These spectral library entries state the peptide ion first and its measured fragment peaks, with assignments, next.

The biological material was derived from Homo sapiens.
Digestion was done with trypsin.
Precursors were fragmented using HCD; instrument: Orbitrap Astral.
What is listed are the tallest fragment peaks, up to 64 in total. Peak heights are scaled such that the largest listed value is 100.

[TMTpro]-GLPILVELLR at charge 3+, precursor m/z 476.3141
159.090 6
162.098 6
169.089 7
175.118 70 y_1
177.113 5
183.148 12
201.111 6
211.145 15
213.158 24
215.141 5
229.120 6
237.099 6
271.178 13 y_2-NH3
286.688 9
327.140 11
342.206 7
362.235 42 b_1
370.208 8
371.744 20 y_6^2
401.295 16
427.289 5
431.333 4
447.322 23 a_2
449.305 26
469.270 14
512.320 11 y_4-H2O
530.327 87 y_4
559.219 5
582.320 6
629.394 65 y_5
657.457 21 a_4
669.373 7
670.333 16
678.833 17
685.458 60 b_4
686.064 17
687.473 8
690.085 13
690.361 10
698.717 23
723.490 8
733.401 6
742.478 73 y_6
757.340 4
767.952 13
768.412 19
833.150 17
838.504 28
838.770 23
839.010 100
855.558 30 y_7
864.452 7
876.374 6
890.454 62
956.977 10
990.215 18
1026.645 8 b_7
1032.433 12
1039.071 12
1057.374 19
1110.217 10
1165.141 22
1301.031 17
1327.076 6
Confidence: secure

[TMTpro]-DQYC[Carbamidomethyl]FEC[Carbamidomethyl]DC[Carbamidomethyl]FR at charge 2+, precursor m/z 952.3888
115.086 9
116.071 15
120.082 29 imm F
158.093 18 y_1-NH3
175.119 41 y_1
213.105 11
230.171 17
233.185 10
244.092 11
280.113 20
280.153 13
308.108 15
322.188 11 y_2
322.241 10
323.224 11
389.289 13
391.206 18
418.299 16
420.240 50 b_1
436.699 13
450.317 13
465.195 24 y_3-NH3
482.219 100 y_3
520.105 10
526.213 11
548.298 36 b_2
579.229 12 y_4-H2O
616.187 9
694.190 10
710.253 13
733.352 10
757.274 47 y_5
792.824 14
828.356 12
844.428 13
871.410 13 b_4
898.906 12
1034.387 12
1080.659 14
1082.507 10
1088.323 16
1099.359 14
1143.559 11
1194.427 21
1280.529 13
1354.654 13
1357.491 13
1375.517 9
1393.525 13
1433.536 12
1484.557 26 y_10
1485.534 55
1565.522 9
1582.574 24 b_9
1703.866 12
1730.670 13
1742.662 26
1743.643 57
1744.672 20
1746.622 12
1748.652 25
1750.637 19
1772.644 19
1779.639 12
Confidence: secure

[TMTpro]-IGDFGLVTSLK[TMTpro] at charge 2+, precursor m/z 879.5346
110.071 15
115.086 12
120.080 23 imm F
136.075 22
173.148 8
181.097 9
226.119 19
227.102 15
230.169 42
233.181 28
242.113 11
305.213 48 whole tag
323.223 13
325.187 15
369.214 8
388.288 13
390.303 36 a_1
392.246 17
418.297 64 b_1
451.319 100 y_1
462.232 8
475.318 14 b_2
487.321 8
490.230 9
564.402 27 y_2
588.309 9
589.302 11
589.345 12
590.349 72 b_3
596.346 9
597.363 8
628.811 8
633.388 49
641.880 11
650.890 16
651.433 33 y_3
695.154 10
698.424 14
709.417 20 a_4
737.414 14 b_4
752.478 69 y_4
780.459 40
794.433 36 b_5
796.393 9
841.469 8
851.563 21 y_5
870.764 16
872.443 8
873.471 17
907.519 64 b_6
978.600 11
1006.593 43 b_7
1021.658 23 y_7
1063.646 13
1089.621 12 b_8-H2O
1168.739 14 y_8
1176.659 13 b_9-H2O
1194.676 14 b_9
1289.742 18 b_10-H2O
1307.744 10 b_10
1595.933 10
1596.932 24
1601.942 22
1603.952 13
Confidence: secure

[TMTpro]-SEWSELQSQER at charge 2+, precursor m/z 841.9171
112.086 41 imm R-NH3
173.151 16
175.118 14 y_1
192.121 15
209.105 20
216.099 21
230.169 25
278.112 16
283.174 16
319.174 15
323.224 14
329.195 18
331.167 14
377.713 35
392.243 15 b_1
434.254 16
453.144 19
457.879 31
475.250 24
484.726 28
489.240 17
496.752 17
503.279 21 b_2-H2O
545.257 16
571.303 14
574.388 18
594.641 25
616.303 21
621.302 16
629.303 18 y_5-H2O
629.352 16
662.375 26
707.365 23 b_3
761.394 27
765.398 21
809.934 31
811.803 19
816.311 15
816.686 62
820.398 35
837.921 60
905.433 18 b_5-H2O
915.429 21
923.439 33 b_5
976.475 20 y_8
998.604 16
1006.468 16
1022.426 19
1029.257 16
1036.520 33 b_6
1116.479 16
1131.652 17
1142.604 17
1145.511 22 y_9-NH3
1162.568 18
1223.617 17
1429.708 18
1450.650 14
1489.675 17
1520.883 30
1521.699 31
1522.688 100
1525.731 36
1533.720 17
Confidence: secure

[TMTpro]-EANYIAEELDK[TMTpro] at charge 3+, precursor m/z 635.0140
110.070 12
136.075 85 imm Y
173.091 14
201.087 29
259.091 9
265.119 10
283.687 10
305.214 15 whole tag
310.174 9
323.224 11
330.128 22 int. AEE
361.195 8
404.281 8
451.319 50 y_1
468.277 12
474.758 8
475.261 15
475.321 14
480.283 8
485.809 11
539.315 9
565.341 17
566.345 66 y_2
612.804 14
619.334 93 b_3
648.762 8
712.255 8
726.859 12
739.919 11
754.401 35 a_4
762.080 23
777.443 8
778.439 8
782.400 100 b_4
797.464 16
799.449 28
808.475 8 y_4
820.414 8
830.532 11
839.570 10
847.092 14
870.509 10
873.466 8
895.479 29 b_5
903.450 21
907.142 20
908.017 9
910.786 11
926.487 26
932.495 32
946.534 11
989.797 13
1001.928 15
1002.516 11
1036.884 14
1044.124 16
1049.858 8
1053.308 10
1065.043 19
1099.255 18
1125.285 9
1133.836 14
1185.849 15
1188.123 26
Confidence: secure

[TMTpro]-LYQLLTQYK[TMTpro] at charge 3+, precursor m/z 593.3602
120.080 18
136.075 51 imm Y
157.168 14
195.080 11
197.130 14
212.101 15
247.107 17
252.674 9
259.091 10
282.194 8
290.690 16
291.186 32
305.214 29 whole tag
310.212 11
339.212 18
355.211 12
358.204 11
362.211 20
373.737 8
383.213 9
392.261 14
397.246 15
418.296 95 b_1
437.263 8
451.318 87 y_1
461.778 9
475.320 9
498.297 17
509.818 11
518.829 8
519.325 16
526.834 12
548.332 23
551.828 10
581.362 48 b_2
582.791 16
587.371 19
598.386 14
614.389 100 y_2
636.405 18
645.424 10
663.882 11
664.389 23
674.898 11
681.429 12 a_3
686.409 14
687.465 13
705.430 11
709.422 100 b_3
710.320 21
739.782 36
742.444 30 y_3
794.460 9
821.925 9
822.507 60 b_4
824.871 20
826.460 9 y_4-NH3
843.488 35 y_4
860.470 8
860.678 13
887.431 16
922.545 18
947.128 30
983.631 12
Confidence: secure